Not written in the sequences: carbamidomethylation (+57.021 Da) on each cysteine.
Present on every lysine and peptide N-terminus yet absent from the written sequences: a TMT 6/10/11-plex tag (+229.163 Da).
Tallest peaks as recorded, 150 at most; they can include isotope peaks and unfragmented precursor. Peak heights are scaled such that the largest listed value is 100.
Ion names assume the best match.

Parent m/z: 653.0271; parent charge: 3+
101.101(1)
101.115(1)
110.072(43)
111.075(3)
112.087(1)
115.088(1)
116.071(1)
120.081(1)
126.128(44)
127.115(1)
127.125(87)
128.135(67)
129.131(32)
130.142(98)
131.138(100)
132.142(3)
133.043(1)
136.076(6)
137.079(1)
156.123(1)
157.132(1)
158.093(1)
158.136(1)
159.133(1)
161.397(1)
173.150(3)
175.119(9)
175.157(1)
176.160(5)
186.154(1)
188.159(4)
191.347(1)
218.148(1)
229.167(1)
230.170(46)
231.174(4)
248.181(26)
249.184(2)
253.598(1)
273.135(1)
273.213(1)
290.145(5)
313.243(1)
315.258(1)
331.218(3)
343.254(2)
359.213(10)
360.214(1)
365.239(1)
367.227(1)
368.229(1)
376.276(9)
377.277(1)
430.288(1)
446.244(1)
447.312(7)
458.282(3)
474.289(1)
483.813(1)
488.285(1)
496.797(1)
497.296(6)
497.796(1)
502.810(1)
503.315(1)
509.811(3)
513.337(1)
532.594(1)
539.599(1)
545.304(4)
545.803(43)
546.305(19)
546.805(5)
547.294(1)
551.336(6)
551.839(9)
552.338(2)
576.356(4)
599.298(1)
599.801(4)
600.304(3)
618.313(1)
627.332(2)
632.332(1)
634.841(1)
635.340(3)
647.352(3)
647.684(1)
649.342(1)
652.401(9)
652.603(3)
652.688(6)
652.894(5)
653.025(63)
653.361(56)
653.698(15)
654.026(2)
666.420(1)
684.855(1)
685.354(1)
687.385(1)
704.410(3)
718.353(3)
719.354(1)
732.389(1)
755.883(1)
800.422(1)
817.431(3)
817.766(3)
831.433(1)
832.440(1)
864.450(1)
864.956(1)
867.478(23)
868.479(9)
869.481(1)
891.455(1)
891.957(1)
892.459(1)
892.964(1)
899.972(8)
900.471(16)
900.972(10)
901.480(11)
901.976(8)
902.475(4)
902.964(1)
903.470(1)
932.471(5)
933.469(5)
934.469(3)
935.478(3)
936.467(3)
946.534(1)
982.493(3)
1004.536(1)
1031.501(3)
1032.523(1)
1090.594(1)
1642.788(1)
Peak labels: 131.138 reporter, 130.142 reporter, 127.125 reporter, 128.135 reporter, 653.025 p+++, 653.361 p+++ 13C, 230.170 tag ion, 126.128 reporter, 545.803 b5++, 129.131 reporter, 867.478 y5, 546.305 b5++ 13C, 653.698 p+++ 13C2, 359.213 b1, 868.479 y5 13C, 376.276 y1, 447.312 y2, 136.076 immonium Y, 546.805 b5++ 13C2, 576.356 y3, 231.174 tag ion 13C, 331.218 a1, 458.282 b2, 132.142 reporter 13C, 982.493 y6, 704.410 y4, 647.352 p-NH3+++, 654.026 p+++ 13C3, 627.332 b6++, 755.883 b8++, 647.684 p-NH3+++ 13C, 1090.594 b5, 687.385 y4-NH3, 869.481 y5 13C2, 488.285 b4++, 618.313 b3, 732.389 int. VCKN[Deamidated], 430.288 a2, 377.277 y1 13C, 133.043 immonium C(cam), 360.214 b1 13C, 137.079 immonium Y 13C
ID: EVCKN[Deamidated]YQEAK [0.99]
Share of listed intensity explained: 71% | Bonds covered: 9 of 9 | Taxon: Felis catus | Observed mass: 1956.059 Da | Stretches of unproven order: none

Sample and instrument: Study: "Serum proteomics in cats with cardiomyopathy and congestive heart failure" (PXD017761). Sample: Felis catus. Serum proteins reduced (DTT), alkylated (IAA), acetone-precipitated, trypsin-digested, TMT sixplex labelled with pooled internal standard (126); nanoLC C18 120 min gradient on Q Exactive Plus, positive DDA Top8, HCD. Proteins were proteolysed with trypsin.